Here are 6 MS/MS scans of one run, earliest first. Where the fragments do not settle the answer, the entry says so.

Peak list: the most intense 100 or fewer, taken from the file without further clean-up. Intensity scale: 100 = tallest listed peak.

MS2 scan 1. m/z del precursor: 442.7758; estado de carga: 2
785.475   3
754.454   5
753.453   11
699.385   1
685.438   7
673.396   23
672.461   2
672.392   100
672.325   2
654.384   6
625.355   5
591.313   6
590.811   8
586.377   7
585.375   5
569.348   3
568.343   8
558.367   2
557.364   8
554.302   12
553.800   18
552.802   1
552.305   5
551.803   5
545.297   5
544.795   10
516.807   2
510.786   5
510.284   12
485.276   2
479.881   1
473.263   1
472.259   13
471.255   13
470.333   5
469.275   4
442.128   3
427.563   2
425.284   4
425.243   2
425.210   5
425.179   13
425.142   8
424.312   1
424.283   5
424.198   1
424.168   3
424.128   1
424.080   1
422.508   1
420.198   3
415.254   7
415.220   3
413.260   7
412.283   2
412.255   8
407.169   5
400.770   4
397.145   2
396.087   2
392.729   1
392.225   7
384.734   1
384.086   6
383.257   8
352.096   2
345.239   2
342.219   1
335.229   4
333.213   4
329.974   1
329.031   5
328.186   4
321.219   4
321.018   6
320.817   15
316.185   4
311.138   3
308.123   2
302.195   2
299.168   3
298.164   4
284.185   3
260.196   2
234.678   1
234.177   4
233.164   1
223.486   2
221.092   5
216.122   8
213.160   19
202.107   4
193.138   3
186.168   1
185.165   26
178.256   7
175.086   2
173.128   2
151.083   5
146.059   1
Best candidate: VIDSPLKL (confidence 95%)
Bond coverage: 6 of 7
Protein's organism: Homo sapiens
Order not shown by the fragments: P5-L6
Explained peaks:
y2	260.196
y4	470.333
y5	557.364
y6	672.392
y7	785.475
b2	213.160
b3	328.186
b4	415.220
b6	625.355
b7	753.453
y6-H2O	654.384
a2	185.165
a2 M+1	186.168
y5 M+1	558.367
y6 M+1	673.396
b7 M+1	754.454
Probable co-eluting peptide: VLQGAVPTV [z=2] - y3 316.185, y4 415.254, b5 469.275, b6 568.343

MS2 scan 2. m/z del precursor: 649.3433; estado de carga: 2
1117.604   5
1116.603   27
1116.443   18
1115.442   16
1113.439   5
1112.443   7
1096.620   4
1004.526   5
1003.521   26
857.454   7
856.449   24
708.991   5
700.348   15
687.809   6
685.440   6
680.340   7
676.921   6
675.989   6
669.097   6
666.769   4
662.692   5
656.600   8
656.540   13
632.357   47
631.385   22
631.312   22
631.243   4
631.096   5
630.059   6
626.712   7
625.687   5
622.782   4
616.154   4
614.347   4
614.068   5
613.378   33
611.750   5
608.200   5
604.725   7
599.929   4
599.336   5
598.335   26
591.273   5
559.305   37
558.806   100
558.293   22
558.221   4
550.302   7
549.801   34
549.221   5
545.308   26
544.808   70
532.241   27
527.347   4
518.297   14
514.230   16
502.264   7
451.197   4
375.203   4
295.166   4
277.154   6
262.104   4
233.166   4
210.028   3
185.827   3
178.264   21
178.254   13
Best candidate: LTDEQIRFLY (confidence 55%)
Explained peaks:
y2	295.166
y4	598.335
b6	700.348
b7	856.449
b8	1003.521
b8++	502.264
b9	1116.603
b9++	558.806
y2-H2O	277.154
b9-H2O++	549.801
b9-H2O++ M+1	550.302
b9++ M+1	559.305
y4 M+1	599.336
b7 M+1	857.454
b8 M+1	1004.526
b9 M+1	1117.604

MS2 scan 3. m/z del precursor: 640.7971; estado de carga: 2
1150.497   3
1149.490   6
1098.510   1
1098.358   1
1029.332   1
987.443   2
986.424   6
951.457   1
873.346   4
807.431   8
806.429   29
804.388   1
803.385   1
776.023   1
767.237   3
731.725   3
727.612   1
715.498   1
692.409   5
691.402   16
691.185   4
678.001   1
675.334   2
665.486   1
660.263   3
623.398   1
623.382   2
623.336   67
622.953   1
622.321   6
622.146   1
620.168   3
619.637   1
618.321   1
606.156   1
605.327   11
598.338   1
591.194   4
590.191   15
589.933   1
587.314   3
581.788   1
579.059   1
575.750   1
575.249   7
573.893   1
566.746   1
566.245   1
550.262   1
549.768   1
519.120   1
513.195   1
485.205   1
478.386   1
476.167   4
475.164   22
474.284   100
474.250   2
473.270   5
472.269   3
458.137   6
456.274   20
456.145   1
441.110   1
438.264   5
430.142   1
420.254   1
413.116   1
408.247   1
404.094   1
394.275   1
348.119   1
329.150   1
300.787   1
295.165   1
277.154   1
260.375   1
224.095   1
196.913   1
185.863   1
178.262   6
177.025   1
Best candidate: unknown

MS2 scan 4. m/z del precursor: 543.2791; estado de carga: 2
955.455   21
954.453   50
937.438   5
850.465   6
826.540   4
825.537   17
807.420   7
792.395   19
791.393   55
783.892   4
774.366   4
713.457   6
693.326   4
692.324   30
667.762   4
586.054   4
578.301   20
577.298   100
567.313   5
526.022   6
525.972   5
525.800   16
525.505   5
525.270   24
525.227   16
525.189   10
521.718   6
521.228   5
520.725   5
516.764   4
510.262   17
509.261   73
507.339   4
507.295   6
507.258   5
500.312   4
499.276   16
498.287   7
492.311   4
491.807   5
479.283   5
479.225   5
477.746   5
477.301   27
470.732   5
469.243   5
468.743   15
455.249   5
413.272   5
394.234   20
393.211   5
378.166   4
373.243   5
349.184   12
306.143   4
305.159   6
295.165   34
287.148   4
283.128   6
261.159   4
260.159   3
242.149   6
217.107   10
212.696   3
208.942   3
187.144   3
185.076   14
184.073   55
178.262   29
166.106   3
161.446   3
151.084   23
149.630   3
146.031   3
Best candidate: YLSNVDVYL (confidence 80%)
Explained peaks:
y2	295.165
y3	394.234
y4	509.261
b5	577.298
b6	692.324
b7	791.393
b8	954.453
b7-NH3	774.366
b8-NH3	937.438
internal-DVY	378.166
y4 M+1	510.262
b5 M+1	578.301
b6 M+1	693.326
b7 M+1	792.395
b8 M+1	955.455

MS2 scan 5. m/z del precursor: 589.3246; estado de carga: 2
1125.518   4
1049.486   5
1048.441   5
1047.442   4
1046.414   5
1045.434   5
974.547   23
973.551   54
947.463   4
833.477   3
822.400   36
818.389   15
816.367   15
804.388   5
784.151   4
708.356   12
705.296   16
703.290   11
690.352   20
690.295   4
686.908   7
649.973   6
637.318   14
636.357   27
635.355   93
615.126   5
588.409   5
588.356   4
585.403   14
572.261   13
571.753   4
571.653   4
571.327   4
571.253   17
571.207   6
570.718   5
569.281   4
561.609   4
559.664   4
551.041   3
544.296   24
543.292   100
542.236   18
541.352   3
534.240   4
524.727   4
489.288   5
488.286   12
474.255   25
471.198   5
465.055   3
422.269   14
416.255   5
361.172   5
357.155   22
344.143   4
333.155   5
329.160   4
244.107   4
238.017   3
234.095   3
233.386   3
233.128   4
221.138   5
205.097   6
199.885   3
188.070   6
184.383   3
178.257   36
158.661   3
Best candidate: VIFQFPLQW (confidence 80%)
Explained peaks:
y1	205.097
y2	333.155
y4	543.292
b4	488.286
b5	635.355
b8	973.551
b4 M+1	489.288
y4 M+1	544.296
b5 M+1	636.357
b8 M+1	974.547

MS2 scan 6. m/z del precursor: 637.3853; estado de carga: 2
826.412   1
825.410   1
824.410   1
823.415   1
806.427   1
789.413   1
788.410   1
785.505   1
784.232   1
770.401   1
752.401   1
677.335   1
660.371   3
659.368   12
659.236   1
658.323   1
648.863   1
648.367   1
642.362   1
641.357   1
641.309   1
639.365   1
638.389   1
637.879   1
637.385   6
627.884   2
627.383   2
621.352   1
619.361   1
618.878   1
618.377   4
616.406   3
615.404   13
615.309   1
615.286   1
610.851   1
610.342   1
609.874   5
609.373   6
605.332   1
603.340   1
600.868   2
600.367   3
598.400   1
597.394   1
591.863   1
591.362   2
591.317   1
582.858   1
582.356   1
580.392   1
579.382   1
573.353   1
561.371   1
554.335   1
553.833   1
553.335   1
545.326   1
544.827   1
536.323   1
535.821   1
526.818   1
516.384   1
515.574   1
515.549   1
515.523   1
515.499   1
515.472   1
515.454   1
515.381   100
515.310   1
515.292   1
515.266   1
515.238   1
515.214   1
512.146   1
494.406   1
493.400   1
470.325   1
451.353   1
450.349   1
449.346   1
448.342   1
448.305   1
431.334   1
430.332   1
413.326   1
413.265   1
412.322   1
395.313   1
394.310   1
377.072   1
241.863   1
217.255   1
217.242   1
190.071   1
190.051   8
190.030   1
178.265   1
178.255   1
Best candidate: no reliable match

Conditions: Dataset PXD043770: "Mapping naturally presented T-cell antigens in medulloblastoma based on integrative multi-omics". The sample derives from Homo sapiens. Sample conditions: material: brain tumor tissue; clinical group: medulloblastoma; extract: HLA class I immunoprecipitation (W6/32). There was no protease digestion in this experiment. Measured on Orbitrap Fusion Lumos (CID).